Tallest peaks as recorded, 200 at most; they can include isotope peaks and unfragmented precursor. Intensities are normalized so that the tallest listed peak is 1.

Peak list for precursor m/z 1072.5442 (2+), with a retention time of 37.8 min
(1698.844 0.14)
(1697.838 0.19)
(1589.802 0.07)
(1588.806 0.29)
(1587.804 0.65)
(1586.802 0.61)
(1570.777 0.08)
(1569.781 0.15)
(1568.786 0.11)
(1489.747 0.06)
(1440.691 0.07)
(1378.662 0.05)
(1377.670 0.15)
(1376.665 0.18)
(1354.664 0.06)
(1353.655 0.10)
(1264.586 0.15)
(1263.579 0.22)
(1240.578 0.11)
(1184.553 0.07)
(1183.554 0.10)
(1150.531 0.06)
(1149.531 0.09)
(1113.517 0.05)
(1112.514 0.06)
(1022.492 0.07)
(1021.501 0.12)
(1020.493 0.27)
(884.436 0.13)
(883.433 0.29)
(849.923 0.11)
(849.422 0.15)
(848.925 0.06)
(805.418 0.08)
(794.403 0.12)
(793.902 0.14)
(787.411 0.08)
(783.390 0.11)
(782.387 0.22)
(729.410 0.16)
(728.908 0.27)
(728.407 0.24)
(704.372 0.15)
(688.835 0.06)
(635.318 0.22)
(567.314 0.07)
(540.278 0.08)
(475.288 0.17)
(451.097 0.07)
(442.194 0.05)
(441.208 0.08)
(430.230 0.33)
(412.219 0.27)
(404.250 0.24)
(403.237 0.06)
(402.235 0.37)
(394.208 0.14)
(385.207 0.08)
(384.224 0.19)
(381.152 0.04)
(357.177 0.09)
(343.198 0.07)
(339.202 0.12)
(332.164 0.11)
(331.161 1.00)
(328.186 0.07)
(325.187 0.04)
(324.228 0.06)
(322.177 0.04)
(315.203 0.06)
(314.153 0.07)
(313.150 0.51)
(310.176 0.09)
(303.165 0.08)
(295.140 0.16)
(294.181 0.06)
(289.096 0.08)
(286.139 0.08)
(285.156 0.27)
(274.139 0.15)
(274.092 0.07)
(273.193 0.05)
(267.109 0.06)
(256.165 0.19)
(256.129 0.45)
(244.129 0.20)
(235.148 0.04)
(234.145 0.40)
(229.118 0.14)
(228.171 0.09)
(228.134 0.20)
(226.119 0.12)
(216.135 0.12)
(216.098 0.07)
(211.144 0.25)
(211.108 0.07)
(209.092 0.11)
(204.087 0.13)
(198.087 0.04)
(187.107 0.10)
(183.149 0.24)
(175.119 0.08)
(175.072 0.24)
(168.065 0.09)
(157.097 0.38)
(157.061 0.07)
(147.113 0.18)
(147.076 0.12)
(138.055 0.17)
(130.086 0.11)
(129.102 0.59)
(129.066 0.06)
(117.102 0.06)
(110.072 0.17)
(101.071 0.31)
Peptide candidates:
- SSVGVQPILNEHTFC[Carbamidomethyl]AGLSK: 0.99
Molecular formula: C93H150N26O30S
Mass error: +0.3 ppm
Share of listed intensity explained: 80%
Protein match: Haptoglobin (LOC100067869, F6XWM5)
Protein positions: 286-305
Precursor neutral mass: 2143.074 Da
Fragment ions:
ion	m/z
y1	147.113
y2	234.145
y4	404.250
y5	475.288
y6	635.318
y7	782.387
y8	883.433
y9	1020.493
y10	1149.531
y11	1263.579
y12	1376.665
y12^2	688.835
y13	1489.747
y14	1586.802
y14^2	793.902
b2	175.072
b3	274.139
b4	331.161
b5	430.230
y1-H2O	129.102
y1-NH3	130.086
y2-H2O	216.135
y14-H2O	1568.786
y14-NH3	1569.781
y15-NH3	1697.838
y15-H2O^2	848.925
y15-NH3^2	849.422
b2-H2O	157.061
b3-H2O	256.129
b4-H2O	313.150
b5-H2O	412.219
b6-H2O	540.278
a2	147.076
a4	303.165
a5	402.235
int AG	129.066
int VG	157.097
int PI-CO	183.149
int SV	187.107
int PI	211.144
int QP	226.119
int VQ	228.134
int SVG	244.129
int VGV	256.165
int EH	267.109
int GVQ	285.156
int C[Carbamidomethyl]AG	289.096
int PIL	324.228
int VQP	325.187
int QPI	339.202
int SVGV	343.198
int LNE	357.177
int NEH	381.152
int VGVQ	384.224
int PILNE	567.314
int PILNEH	704.372
imm(Q)	101.071
imm(H)	110.072
y2+i	235.148
b4-H2O+i	314.153
b4+i	332.164
a5+i	403.237
y7+i	783.390
y14^2+i	794.403
y15-NH3^2+i	849.923
y8+i	884.436
y9+i	1021.501
y10+i	1150.531
y11+i	1264.586
y12+i	1377.670
y12+2i	1378.662
y14-NH3+i	1570.777
y14+i	1587.804
y14+2i	1588.806
y14+3i	1589.802
y15-NH3+i	1698.844

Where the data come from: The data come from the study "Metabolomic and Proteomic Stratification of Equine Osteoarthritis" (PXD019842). The sample originates from Equus caballus. The sample: material: synovial fluid; extract: native (no depletion). Cleavage enzyme: trypsin. MS/MS acquired on Q Exactive.